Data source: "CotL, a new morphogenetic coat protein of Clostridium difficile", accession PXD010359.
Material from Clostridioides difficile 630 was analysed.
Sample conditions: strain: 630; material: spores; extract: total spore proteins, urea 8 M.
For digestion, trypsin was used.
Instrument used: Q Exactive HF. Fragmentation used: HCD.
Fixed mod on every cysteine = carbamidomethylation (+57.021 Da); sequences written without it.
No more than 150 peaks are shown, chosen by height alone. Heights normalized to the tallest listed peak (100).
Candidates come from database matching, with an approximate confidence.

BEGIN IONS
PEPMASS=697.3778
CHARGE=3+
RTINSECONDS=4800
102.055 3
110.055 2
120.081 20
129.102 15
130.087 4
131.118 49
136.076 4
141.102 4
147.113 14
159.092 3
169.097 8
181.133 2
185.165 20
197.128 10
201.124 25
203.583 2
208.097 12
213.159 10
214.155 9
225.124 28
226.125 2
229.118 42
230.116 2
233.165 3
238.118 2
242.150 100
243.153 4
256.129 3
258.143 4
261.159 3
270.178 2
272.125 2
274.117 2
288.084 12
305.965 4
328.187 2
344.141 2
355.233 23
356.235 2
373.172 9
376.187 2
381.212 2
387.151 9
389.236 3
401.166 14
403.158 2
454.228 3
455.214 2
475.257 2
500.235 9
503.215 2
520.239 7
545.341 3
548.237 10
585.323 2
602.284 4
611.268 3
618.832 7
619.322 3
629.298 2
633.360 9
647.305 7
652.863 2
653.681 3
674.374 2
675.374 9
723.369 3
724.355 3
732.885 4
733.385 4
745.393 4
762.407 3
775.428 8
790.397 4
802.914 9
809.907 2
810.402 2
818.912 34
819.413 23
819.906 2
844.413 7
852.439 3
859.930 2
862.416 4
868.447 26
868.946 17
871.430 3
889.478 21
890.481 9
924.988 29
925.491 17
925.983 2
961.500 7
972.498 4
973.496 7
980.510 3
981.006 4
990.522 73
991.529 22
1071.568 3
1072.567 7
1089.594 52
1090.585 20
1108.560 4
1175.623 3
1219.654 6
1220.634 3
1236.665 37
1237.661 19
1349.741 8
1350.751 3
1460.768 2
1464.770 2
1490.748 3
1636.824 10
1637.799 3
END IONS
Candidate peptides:
1) LQLVGDDLFVTNTERLEK - 99%
Molecular formula: C92H152N24O31 | Monoisotopic mass: 2089.1055 Da | Precursor error: +2.9 ppm | Explained intensity: 75% | Bonds covered: 14 of 17 | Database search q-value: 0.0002 | Species: Clostridioides difficile
Ion assignments: 102.06 is imm(E); 120.08 is imm(F); 129.10 is y1-H2O; 130.09 is y1-NH3; 147.11 is y1; 185.17 is int. LV-CO; 201.12 is int. VT; 213.16 is int. LV; 214.16 is a2; 225.12 is b2-NH3; 226.13 is b2-NH3 isotope; 229.12 is int. DL; 233.17 is int. LF-CO; 242.15 is b2; 243.15 is b2 isotope; 258.14 is y2-H2O; 261.16 is int. LF; 272.13 is int. VGD; 288.08 is int. GDD; 355.23 is b3; 356.24 is b3 isotope; 376.19 is int. DLF; 387.15 is int. VGDD; 389.24 is y3; 401.17 is int. GDDL; 475.26 is int. DLFV; 545.34 is y4; 618.83 is y10++; 675.37 is y11++; 723.37 is b7-H2O; 724.36 is b7-NH3; 732.89 is y12++; 733.39 is y12++ isotope; 775.43 is y6; 790.40 is y13++; 809.91 is y14-H2O++; 810.40 is y14-H2O++ isotope; 818.91 is y14++; 819.41 is y14++ isotope; 859.93 is y15-NH3++; 868.45 is y15++; 868.95 is y15++ isotope; 889.48 is y7; 890.48 is y7 isotope; 924.99 is y16++; 925.49 is y16++ isotope; 972.50 is b17++; 973.50 is y8-NH3; 980.51 is y17-NH3++; 981.01 is y17-NH3++ isotope; 990.52 is y8; 991.53 is y8 isotope; 1071.57 is y9-H2O; 1072.57 is y9-NH3; 1089.59 is y9; 1236.67 is y10; 1237.66 is y10 isotope; 1349.74 is y11; 1350.75 is y11 isotope; 1464.77 is y12; 1636.82 is y14